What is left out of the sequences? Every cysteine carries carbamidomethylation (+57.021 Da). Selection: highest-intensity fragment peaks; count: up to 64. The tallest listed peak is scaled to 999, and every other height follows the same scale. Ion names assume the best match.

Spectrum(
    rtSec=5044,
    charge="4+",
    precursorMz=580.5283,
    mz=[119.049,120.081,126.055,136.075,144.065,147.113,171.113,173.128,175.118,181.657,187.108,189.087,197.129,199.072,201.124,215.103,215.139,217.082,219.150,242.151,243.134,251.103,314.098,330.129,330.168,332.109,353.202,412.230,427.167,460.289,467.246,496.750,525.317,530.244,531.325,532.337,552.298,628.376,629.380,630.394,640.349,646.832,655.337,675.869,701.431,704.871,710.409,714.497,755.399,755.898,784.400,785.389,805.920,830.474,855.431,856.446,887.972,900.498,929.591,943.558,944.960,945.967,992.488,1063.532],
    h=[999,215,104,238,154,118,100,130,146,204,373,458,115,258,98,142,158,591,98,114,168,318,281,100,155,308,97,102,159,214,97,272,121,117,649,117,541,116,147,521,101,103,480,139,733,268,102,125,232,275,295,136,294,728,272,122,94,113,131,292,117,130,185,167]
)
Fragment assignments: 217.082 = b2; 655.337 = y13^2; 189.087 = a2; 332.109 = b3; 784.400 = y8; 805.920 = y16^2; 314.098 = b3-H2O; 755.898 = y15^2 M+1; 855.431 = y9; 496.750 = y10^2; 704.871 = y14^2; 199.072 = b2-H2O; 136.075 = immonium Y; 755.399 = y15^2; 120.081 = immonium F; 992.488 = y10; 243.134 = y7^3; 1063.532 = y11; 525.317 = y5; 147.113 = y1; 944.960 = y18^2; 646.832 = y13-NH3^2; 412.230 = y4; 640.349 = y6; 330.129 = internal DVD; 201.124 = y2-NH3
Leading candidate: DTDVDYTTVFVAHAGSDLHGAK (confidence 0.99)
Modifications: none
Matched intensity: 41%
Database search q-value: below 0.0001
From protein: Phosphate ABC transporter substrate-binding protein (Rv1680, O33182)
Position in protein: 86-107
Protein's organism: Mycobacterium tuberculosis
Order not fixed by the main ion series: D1-T2, D5-Y6, F10-V11, H19-A21
Probable second peptide in the scan: SELEAVAATLR (2+), giving 175.118 = y1; 330.168 = b3; 460.289 = y4; 530.244 = b5; 531.325 = y5; 630.394 = y6; 701.431 = y7; 830.474 = y8; 943.558 = y9

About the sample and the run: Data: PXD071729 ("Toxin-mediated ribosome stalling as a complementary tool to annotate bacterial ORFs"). Sample: Mycobacterium tuberculosis H37Rv. Proteolysis was carried out with trypsin. The mass spectrometer was Orbitrap Eclipse.